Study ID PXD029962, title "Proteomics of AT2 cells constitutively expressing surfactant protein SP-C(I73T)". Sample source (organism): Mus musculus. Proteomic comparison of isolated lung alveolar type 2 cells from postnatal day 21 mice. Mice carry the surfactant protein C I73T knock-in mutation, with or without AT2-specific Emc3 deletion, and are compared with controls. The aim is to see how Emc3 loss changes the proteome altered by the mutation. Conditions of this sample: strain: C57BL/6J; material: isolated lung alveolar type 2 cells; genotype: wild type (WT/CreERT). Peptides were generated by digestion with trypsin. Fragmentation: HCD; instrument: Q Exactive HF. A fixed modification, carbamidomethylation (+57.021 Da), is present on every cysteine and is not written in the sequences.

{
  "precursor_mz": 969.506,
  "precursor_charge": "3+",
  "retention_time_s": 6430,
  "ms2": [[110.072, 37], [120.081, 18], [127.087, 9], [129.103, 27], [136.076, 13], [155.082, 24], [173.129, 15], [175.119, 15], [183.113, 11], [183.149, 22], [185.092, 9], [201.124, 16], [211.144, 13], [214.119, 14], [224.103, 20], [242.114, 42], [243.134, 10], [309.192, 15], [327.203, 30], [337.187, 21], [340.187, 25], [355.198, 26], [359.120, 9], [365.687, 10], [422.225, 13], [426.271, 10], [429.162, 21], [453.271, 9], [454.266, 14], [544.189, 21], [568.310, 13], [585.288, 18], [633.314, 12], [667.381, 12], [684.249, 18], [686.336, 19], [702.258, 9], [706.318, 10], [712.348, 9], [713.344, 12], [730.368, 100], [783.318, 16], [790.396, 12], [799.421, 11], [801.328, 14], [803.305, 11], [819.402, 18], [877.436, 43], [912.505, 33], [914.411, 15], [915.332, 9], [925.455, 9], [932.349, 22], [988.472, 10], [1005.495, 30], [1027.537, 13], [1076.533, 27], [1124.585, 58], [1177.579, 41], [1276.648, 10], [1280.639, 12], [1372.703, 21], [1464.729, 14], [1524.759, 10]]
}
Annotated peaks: y4 at 422.225; y5 +Y at 585.288; y6 +T at 686.336; y7 +I at 799.421; y8 +L at 912.505; y9 +N(+0.98) at 1027.537; y10 +P at 1124.585; y12 +TF at 1372.703; a2 at 129.103; internal PGS-H2O at 224.103; internal PGS at 242.114; internal IVN at 327.203; internal PGSI at 355.198; internal IVNV at 426.271; internal PGSIV at 454.266; internal PGSIVN at 568.310; imm. H at 110.072; imm. F at 120.081; imm. Y at 136.076
Candidate: GVPGSIVNVSSMVAHVTFPN(+0.98)LITYSSTK
Assignment confidence: 0.90
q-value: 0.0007
Source protein: Carbonyl reductase [NADPH] 2 (Cbr2, P08074)